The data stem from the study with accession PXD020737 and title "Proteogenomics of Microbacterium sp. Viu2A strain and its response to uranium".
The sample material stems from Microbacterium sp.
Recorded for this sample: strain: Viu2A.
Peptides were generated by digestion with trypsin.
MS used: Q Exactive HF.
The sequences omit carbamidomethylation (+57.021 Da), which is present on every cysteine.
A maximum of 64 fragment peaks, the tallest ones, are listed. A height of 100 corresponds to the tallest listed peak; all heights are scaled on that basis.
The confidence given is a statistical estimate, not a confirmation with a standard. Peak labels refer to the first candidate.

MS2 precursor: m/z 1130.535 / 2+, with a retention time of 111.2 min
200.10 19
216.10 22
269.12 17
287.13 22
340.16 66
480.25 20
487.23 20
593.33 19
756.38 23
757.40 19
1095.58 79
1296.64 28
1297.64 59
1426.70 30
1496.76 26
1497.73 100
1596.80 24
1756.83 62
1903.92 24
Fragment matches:
m/z 480.25: y4
m/z 593.33: y5 +L
m/z 756.38: y6 +Y
m/z 1095.58: y9 +PEL
m/z 1296.64: y11 +SN
m/z 216.10: b3 +SAG
m/z 287.13: b4 +A
m/z 269.12: b4-H2O
m/z 340.16: b5-H2O
m/z 487.23: b6-H2O
m/z 200.10: int AGA
Proposed peptide: SAGAAFCVAESNPELYLDFAK (fairly confident, 90%)
Mods: only the fixed ones | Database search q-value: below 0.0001 | Order not shown by the fragments: S1-G3, A5-E10, S11-N12, P13-L15, D18-K21